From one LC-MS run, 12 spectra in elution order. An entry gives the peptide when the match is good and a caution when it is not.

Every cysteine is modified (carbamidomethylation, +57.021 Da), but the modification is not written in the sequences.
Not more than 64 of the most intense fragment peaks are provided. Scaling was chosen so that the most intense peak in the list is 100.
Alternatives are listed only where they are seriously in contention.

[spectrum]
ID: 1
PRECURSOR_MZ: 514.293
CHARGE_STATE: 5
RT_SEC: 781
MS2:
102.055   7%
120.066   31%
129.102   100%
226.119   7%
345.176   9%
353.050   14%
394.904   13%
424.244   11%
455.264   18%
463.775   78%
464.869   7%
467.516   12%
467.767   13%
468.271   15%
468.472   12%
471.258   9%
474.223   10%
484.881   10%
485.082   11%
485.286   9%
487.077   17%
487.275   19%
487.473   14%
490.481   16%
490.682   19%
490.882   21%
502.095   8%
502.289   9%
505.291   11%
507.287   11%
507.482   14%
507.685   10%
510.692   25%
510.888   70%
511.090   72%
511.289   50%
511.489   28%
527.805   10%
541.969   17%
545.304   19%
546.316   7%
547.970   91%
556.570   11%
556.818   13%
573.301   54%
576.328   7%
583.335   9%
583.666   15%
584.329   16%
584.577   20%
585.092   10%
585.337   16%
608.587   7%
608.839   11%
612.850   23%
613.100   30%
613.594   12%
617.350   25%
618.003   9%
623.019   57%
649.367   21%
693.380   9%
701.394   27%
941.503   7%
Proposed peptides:
1. RDTTVKPGAKKDTKDSRPKLPQT: highly likely
Peak identities: 102.055 is y(1)-H2O; 120.066 is y(1); 226.119 is int. PQ; 345.176 is y(3); 394.904 is b(11)(3+); 424.244 is y(11)(3+); 455.264 is y(8)-NH3(2+); 463.775 is y(8)(2+); 510.692 is precursor-H2O(5+); 510.888 is precursor-NH3(5+); 511.090 is precursor-NH3(5+) isotope; 511.289 is precursor-NH3(5+) 2nd isotope; 511.489 is precursor-NH3(5+) 3rd isotope; 527.805 is b(10)(2+); 545.304 is a(5); 547.970 is b(15)(3+); 573.301 is b(5); 576.328 is y(10)-H2O(2+); 583.335 is b(11)-NH3(2+); 585.337 is y(10)(2+); 623.019 is y(17)(3+); 649.367 is b(12)(2+); 693.380 is y(12)(2+); 701.394 is b(6)

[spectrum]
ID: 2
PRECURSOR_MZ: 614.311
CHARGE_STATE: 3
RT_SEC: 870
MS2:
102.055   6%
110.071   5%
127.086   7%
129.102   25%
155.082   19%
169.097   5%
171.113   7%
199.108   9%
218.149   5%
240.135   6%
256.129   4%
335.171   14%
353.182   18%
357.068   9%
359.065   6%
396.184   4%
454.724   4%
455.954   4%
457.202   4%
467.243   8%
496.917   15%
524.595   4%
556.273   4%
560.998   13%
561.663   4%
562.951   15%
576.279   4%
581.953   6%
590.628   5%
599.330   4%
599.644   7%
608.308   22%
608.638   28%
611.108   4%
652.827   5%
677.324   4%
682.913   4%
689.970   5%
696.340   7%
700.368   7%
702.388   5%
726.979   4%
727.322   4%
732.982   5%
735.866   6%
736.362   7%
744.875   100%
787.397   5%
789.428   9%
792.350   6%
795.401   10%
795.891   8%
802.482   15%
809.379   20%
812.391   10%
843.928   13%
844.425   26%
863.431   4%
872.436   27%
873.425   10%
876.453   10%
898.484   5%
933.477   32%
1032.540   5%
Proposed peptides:
1. PGPTPSGTNVGSSGRSPSKA: almost certain
Peak identities: 127.086 is a(2); 155.082 is b(2); 171.113 is int. PT-CO; 199.108 is int. PT; 218.149 is y(2); 256.129 is int. GPT; 335.171 is b(4)-H2O; 353.182 is b(4); 457.202 is int. PSGTN; 467.243 is y(10)(2+); 556.273 is int. PSGTNV; 562.951 is y(18)(3+); 576.279 is b(7)-H2O; 608.308 is precursor-H2O(3+); 608.638 is precursor-NH3(3+); 652.827 is y(14)(2+); 677.324 is b(8)-H2O; 696.340 is y(15)(2+); 702.388 is y(7); 735.866 is y(16)-H2O(2+); 736.362 is y(16)-NH3(2+); 744.875 is y(16)(2+); 789.428 is y(8); 792.350 is b(9)-NH3; 795.401 is y(17)(2+); 809.379 is b(9); 812.391 is b(18)(2+); 843.928 is y(18)(2+); 863.431 is y(19)-H2O(2+); 872.436 is y(19)(2+); 876.453 is y(9); 933.477 is y(10); 1032.540 is y(11)

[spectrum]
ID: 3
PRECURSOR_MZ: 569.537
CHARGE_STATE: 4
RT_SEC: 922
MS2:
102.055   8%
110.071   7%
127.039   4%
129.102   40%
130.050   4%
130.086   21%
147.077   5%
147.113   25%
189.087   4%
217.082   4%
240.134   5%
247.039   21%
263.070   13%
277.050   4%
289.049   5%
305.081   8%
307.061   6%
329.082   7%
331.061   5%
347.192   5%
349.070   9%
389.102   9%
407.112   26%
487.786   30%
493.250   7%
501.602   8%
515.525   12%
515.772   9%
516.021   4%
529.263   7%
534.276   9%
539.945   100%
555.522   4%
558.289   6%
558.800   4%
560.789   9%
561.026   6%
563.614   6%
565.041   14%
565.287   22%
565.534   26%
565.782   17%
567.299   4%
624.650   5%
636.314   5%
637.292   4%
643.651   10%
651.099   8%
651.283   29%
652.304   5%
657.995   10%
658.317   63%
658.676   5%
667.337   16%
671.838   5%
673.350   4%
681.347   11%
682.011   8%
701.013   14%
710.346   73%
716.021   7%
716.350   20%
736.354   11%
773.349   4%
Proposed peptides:
1. SEGIRDDRNEEKRITEAEK: highly likely
Peak identities: 102.055 is Imm-E; 129.102 is y(1)-H2O; 130.086 is y(1)-NH3; 147.113 is y(1); 189.087 is a(2); 217.082 is b(2); 347.192 is y(3); 487.786 is y(8)(2+); 501.602 is y(12)(3+); 529.263 is b(13)(3+); 539.945 is y(13)(3+); 565.041 is precursor-H2O(4+); 565.287 is precursor-NH3(4+); 565.534 is precursor-NH3(4+) isotope; 565.782 is precursor-NH3(4+) 2nd isotope; 643.651 is b(16)(3+); 651.283 is b(11)(2+); 658.317 is b(6); 667.337 is b(17)(3+); 710.346 is b(18)(3+); 773.349 is b(7)

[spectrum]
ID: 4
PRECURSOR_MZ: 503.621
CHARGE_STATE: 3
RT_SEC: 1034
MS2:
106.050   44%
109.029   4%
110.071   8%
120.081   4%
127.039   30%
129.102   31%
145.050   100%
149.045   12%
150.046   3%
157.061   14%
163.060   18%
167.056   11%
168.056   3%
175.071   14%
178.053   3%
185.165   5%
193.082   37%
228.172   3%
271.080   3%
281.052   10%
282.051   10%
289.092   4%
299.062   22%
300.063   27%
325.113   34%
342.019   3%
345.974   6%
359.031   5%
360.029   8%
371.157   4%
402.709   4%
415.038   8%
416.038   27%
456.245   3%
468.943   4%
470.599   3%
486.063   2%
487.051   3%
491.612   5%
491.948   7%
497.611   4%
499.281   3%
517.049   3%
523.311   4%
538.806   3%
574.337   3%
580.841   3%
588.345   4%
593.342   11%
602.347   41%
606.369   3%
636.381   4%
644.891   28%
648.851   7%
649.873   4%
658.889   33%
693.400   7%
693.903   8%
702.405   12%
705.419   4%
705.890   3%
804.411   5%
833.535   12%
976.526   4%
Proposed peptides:
1. KVLKQVHPDTGISS: highly likely
Peak identities: 106.050 is y(1); 110.071 is Imm-H; 175.071 is y(2)-H2O; 193.082 is y(2); 228.172 is b(2); 371.157 is int. PDTG; 523.311 is b(9)(2+); 593.342 is b(11)-H2O(2+); 602.347 is b(11)(2+); 658.889 is b(12)(2+); 693.400 is b(13)-H2O(2+); 693.903 is b(13)-H2O(2+) isotope; 702.405 is b(13)(2+); 833.535 is b(7)

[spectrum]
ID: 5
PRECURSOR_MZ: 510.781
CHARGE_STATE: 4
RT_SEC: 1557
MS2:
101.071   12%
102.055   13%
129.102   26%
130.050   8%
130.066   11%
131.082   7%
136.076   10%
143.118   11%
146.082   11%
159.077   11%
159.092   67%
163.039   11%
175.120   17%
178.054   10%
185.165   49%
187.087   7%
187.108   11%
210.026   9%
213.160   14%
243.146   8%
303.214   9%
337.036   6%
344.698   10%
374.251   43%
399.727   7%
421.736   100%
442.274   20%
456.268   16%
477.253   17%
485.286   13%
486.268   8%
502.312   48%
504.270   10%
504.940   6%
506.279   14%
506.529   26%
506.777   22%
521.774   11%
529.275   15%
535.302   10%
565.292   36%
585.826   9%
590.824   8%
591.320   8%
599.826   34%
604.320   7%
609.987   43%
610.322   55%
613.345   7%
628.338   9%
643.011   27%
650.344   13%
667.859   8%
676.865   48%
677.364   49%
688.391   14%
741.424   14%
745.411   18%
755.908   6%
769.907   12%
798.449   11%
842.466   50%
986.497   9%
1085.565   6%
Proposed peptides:
1. LVDREKGLSAEPGWQAKR: almost certain
Peak identities: 101.071 is Imm-Q; 102.055 is Imm-E; 131.082 is int. SA-CO; 159.077 is int. SA; 159.092 is Imm-W; 175.120 is y(1); 185.165 is a(2); 213.160 is b(2); 243.146 is y(4)-NH3(2+); 303.214 is y(2); 344.698 is y(5)(2+); 374.251 is y(3); 399.727 is b(7)(2+); 421.736 is y(7)(2+); 456.268 is b(8)(2+); 477.253 is y(8)-H2O(2+); 485.286 is y(4)-NH3; 502.312 is y(4); 506.279 is precursor-H2O(4+); 506.529 is precursor-NH3(4+); 506.777 is precursor-NH3(4+) isotope; 521.774 is y(9)(2+); 529.275 is int. DREK; 535.302 is b(10)(2+); 565.292 is y(10)(2+); 590.824 is b(11)-H2O(2+); 599.826 is b(11)(2+); 609.987 is y(16)(3+); 610.322 is y(16)(3+) isotope; 643.011 is y(17)(3+); 650.344 is y(12)(2+); 667.859 is b(13)-H2O(2+); 676.865 is b(13)(2+); 677.364 is b(13)(2+) isotope; 688.391 is y(5); 741.424 is b(6); 745.411 is y(6); 769.907 is b(14)(2+); 798.449 is b(7); 842.466 is y(7)

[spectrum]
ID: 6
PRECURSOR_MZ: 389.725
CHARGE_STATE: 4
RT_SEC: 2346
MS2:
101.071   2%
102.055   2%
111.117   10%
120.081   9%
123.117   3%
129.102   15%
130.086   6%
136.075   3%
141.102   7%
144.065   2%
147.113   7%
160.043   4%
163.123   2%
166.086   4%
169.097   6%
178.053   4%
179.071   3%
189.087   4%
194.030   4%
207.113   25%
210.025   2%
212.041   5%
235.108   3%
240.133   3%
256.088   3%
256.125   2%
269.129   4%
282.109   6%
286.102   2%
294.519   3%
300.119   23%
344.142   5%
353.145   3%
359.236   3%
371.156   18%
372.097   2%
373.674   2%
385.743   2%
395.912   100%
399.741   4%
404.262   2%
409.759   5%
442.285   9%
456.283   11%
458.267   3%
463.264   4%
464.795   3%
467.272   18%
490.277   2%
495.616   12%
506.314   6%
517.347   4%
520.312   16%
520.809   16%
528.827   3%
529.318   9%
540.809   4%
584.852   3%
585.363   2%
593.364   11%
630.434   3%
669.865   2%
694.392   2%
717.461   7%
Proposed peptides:
1. APSDPRLRQFLQK: highly likely
Peak identities: 101.071 is Imm-Q; 120.081 is Imm-F; 129.102 is y(1)-H2O; 130.086 is y(1)-NH3; 141.102 is a(2); 147.113 is y(1); 169.097 is b(2); 282.109 is int. PSD-H2O; 300.119 is int. PSD; 353.145 is b(4)-H2O; 371.156 is b(4); 395.912 is y(9)(3+); 463.264 is y(11)(3+); 495.616 is y(12)(3+); 584.852 is y(9)-NH3(2+); 593.364 is y(9)(2+); 694.392 is y(11)(2+)

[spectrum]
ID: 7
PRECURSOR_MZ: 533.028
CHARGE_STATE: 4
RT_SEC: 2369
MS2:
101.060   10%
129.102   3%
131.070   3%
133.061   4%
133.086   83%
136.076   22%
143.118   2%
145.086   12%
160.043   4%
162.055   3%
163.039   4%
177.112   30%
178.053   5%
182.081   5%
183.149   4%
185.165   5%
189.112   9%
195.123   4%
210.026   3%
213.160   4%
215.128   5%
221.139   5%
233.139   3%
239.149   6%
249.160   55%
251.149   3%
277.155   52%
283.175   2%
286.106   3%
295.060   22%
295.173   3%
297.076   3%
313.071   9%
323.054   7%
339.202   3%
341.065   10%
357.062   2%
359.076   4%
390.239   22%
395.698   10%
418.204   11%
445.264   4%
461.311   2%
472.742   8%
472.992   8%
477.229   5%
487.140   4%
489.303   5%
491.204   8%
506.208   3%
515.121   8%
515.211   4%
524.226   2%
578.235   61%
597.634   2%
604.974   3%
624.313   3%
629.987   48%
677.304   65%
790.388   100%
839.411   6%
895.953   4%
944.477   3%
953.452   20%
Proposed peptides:
1. AGLPLQVRGYPEEKKEEEG: about even
Peak identities: 136.076 is Imm-Y; 339.202 is b(4); 472.742 is y(16)(4+); 472.992 is y(16)(4+) isotope; 597.634 is y(15)(3+); 629.987 is y(16)(3+); 839.411 is y(14)(2+); 895.953 is y(15)(2+); 944.477 is y(16)(2+)

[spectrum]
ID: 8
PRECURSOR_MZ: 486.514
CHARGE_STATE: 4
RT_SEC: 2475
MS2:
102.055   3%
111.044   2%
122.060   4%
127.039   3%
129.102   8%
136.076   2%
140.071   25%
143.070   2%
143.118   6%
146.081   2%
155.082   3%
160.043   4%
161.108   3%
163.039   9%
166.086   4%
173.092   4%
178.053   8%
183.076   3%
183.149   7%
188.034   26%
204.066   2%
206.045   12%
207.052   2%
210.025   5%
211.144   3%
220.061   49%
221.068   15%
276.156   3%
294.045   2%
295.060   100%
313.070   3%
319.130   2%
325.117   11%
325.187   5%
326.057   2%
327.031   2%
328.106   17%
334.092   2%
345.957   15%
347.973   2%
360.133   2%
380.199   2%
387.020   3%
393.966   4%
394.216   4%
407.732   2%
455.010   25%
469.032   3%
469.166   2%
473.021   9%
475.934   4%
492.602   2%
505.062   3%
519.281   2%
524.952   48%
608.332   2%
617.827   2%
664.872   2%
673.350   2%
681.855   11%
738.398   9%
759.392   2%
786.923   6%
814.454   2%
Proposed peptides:
1. EAGLPLQVRGYPEEKKE: highly likely
Peak identities: 102.055 is a(1); 136.076 is Imm-Y; 173.092 is a(2); 183.076 is b(2)-H2O; 276.156 is y(2); 380.199 is y(6)(2+); 492.602 is y(12)(3+); 524.952 is y(13)(3+); 617.827 is y(10)(2+); 681.855 is y(11)(2+); 738.398 is y(12)(2+); 759.392 is y(6); 786.923 is y(13)(2+)

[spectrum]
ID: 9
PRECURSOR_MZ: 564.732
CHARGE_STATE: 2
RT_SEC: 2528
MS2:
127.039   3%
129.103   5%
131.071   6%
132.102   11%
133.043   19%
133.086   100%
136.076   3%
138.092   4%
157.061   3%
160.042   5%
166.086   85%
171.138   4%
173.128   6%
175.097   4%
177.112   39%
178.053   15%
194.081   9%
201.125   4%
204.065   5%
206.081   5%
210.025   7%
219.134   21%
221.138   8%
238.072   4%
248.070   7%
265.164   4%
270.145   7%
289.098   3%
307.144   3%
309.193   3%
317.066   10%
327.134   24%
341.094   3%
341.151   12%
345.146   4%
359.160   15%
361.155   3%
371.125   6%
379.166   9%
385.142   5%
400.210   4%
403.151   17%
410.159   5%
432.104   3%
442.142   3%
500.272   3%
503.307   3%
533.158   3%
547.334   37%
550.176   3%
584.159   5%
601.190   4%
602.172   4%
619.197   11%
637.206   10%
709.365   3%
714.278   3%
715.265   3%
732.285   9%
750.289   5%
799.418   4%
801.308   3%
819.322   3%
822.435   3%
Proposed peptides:
1. QCCTSICSL: highly likely
Peak identities: 132.102 is y(1); 133.043 is Imm-C(cam); 201.125 is y(2)-H2O; 219.134 is y(2); 289.098 is b(2); 361.155 is y(3)-H2O; 379.166 is y(3); 432.104 is b(3)-NH3; 533.158 is b(4)-NH3; 550.176 is b(4); 619.197 is b(5)-H2O; 637.206 is b(5); 732.285 is b(6)-H2O; 750.289 is b(6)

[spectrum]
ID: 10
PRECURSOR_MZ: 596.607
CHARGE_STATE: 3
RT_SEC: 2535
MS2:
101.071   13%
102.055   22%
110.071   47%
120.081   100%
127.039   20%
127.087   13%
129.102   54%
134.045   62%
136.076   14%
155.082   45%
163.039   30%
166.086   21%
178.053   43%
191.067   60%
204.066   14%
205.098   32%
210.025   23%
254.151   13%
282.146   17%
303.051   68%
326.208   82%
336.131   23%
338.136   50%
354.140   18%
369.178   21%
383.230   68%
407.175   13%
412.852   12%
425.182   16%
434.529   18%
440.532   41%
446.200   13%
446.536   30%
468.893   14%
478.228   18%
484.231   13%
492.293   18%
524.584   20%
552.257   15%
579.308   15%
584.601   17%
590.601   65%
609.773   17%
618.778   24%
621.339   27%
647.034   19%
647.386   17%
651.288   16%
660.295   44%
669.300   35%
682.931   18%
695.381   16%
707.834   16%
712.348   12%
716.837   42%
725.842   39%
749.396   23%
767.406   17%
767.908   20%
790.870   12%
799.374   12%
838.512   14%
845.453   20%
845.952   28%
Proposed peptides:
1. ESHAGCEKSLHTLFGD: highly likely
Peak identities: 102.055 is a(1); 110.071 is Imm-H; 120.081 is Imm-F; 134.045 is y(1); 191.067 is y(2); 336.131 is b(3)-H2O; 338.136 is y(3); 354.140 is b(3); 425.182 is b(4); 524.584 is y(14)(3+); 590.601 is precursor-H2O(3+); 609.773 is b(11)-H2O(2+); 618.778 is b(11)(2+); 660.295 is b(12)-H2O(2+); 669.300 is b(12)(2+); 716.837 is b(13)-H2O(2+); 725.842 is b(13)(2+); 790.870 is b(14)-NH3(2+); 799.374 is b(14)(2+)

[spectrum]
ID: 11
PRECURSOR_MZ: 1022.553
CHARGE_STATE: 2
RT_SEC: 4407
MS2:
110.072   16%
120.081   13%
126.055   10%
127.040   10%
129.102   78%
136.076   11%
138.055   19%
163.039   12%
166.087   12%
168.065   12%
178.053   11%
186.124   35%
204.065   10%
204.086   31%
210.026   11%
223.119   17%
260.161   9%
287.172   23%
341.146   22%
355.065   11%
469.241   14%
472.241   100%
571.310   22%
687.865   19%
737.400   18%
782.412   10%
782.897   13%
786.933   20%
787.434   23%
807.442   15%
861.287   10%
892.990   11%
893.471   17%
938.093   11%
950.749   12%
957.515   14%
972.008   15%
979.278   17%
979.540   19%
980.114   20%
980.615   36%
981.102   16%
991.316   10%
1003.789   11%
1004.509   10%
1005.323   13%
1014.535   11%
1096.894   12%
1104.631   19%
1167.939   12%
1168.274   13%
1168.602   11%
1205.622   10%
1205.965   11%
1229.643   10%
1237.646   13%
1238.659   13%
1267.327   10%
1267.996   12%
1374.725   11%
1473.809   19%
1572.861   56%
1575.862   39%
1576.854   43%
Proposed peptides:
1. [-17.0265]-QATGKPPQYIAVHVVPDQL: highly likely
Peak identities: 110.072 is Imm-H; 136.076 is Imm-Y; 260.161 is y(2); 287.172 is int. TGK; 341.146 is b(4); 469.241 is b(5); 472.241 is y(4); 571.310 is y(5); 687.865 is b(13)(2+); 737.400 is b(14)(2+); 786.933 is b(15)(2+); 787.434 is b(15)(2+) isotope; 807.442 is y(7); 1374.725 is b(13); 1572.861 is b(15); 1575.862 is y(14); 1576.854 is y(14) isotope

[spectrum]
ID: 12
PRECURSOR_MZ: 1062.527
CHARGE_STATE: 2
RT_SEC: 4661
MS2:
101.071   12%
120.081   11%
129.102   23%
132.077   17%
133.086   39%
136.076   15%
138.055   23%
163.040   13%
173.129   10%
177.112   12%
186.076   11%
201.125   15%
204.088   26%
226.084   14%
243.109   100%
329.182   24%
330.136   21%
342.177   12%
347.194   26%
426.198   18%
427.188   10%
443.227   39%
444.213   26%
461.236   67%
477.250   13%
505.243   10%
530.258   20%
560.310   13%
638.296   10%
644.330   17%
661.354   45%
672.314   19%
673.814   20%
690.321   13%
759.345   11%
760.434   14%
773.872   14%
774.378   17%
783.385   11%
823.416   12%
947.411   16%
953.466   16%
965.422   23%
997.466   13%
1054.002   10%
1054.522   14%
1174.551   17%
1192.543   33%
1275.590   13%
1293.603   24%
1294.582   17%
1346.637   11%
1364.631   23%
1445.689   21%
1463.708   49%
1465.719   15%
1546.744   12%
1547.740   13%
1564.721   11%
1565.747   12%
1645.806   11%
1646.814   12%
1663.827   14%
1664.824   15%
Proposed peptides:
1. GLGGGYGGASGMGGITAVTVNQSL: highly likely
Peak identities: 101.071 is Imm-Q; 136.076 is Imm-Y; 201.125 is y(2)-H2O; 243.109 is int. NQ; 329.182 is y(3)-H2O; 342.177 is b(5); 347.194 is y(3); 443.227 is y(4)-H2O; 444.213 is y(4)-NH3; 461.236 is y(4); 477.250 is a(6); 505.243 is b(6); 560.310 is y(5); 644.330 is y(6)-NH3; 661.354 is y(6); 672.314 is b(9)-H2O; 690.321 is b(9); 759.345 is b(10)-H2O; 760.434 is y(7); 947.411 is b(12)-H2O; 965.422 is b(12); 1054.002 is precursor-NH3(2+); 1174.551 is b(15)-H2O; 1192.543 is b(15); 1275.590 is b(16)-H2O; 1293.603 is b(16); 1346.637 is b(17)-H2O; 1364.631 is b(17); 1445.689 is b(18)-H2O; 1463.708 is b(18); 1546.744 is b(19)-H2O; 1547.740 is b(19)-H2O isotope; 1564.721 is b(19); 1645.806 is b(20)-H2O; 1646.814 is b(20)-H2O isotope; 1663.827 is b(20); 1664.824 is b(20) isotope

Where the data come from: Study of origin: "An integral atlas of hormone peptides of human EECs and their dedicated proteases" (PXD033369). Source species: Homo sapiens. Experimental condition: genotype: CPE knockout. Note that the peptides were measured with no protease digestion. Acquisition was done on Orbitrap Exploris 480.